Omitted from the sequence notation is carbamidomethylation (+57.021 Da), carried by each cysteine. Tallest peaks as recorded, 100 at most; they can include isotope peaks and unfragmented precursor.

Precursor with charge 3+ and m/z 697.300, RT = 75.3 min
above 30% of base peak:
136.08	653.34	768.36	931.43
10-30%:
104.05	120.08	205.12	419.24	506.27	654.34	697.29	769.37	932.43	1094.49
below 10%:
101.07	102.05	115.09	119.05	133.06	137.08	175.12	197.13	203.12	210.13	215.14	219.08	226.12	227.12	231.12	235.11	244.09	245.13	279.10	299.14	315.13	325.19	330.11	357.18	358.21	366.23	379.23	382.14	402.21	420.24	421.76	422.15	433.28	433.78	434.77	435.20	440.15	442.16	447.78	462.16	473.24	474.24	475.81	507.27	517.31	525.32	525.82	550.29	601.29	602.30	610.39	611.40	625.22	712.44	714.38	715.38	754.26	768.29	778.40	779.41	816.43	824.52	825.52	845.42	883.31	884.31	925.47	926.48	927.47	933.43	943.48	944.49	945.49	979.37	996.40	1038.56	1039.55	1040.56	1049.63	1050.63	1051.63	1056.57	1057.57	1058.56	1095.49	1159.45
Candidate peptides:
1. DQAM[+15.9949]YEELYYDFSPFR | 99%
Modifications: oxidation on M4
Calculated mass: 2088.8775 Da
Backbone bonds with an ion: 13 of 15
Neutral mass: 2088.878 Da
Residues whose order the peaks leave open: D1-Q2, P14-F15
Marked peaks:
m/z 101.07: immonium Q
m/z 102.05: immonium E
m/z 104.05: immonium M
m/z 120.08: immonium F
m/z 136.08: immonium Y
m/z 137.08: immonium Y M+1
m/z 175.12: y1
m/z 219.08: int AM[+15.9949]
m/z 235.11: int FS
m/z 244.09: b2
m/z 245.13: y4-NH3(2+)
m/z 279.10: int YD
m/z 315.13: b3
m/z 382.14: int AM[+15.9949]Y
m/z 402.21: y3-NH3
m/z 419.24: y3
m/z 420.24: y3 M+1
m/z 422.15: int YEE
m/z 440.15: int M[+15.9949]YE
m/z 442.16: int YYD
m/z 462.16: b4
m/z 506.27: y4
m/z 507.27: y4 M+1
m/z 625.22: b5
m/z 653.34: y5
m/z 654.34: y5 M+1
m/z 697.29: precursor(3+)
m/z 754.26: b6
m/z 768.36: y6
m/z 769.37: y6 M+1
m/z 883.31: b7
m/z 884.31: b7 M+1
m/z 931.43: y7
m/z 932.43: y7 M+1
m/z 933.43: y7 M+2
m/z 979.37: b8-NH3
m/z 996.40: b8
m/z 1094.49: y8
m/z 1095.49: y8 M+1
m/z 1159.45: b9

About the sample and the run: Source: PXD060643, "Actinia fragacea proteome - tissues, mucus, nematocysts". This one is from Actinia fragacea. Recorded for this sample: extract: SDT buffer protein extract, trypsin digest. Proteolysis: trypsin. Mass spectrometer used: Q Exactive HF.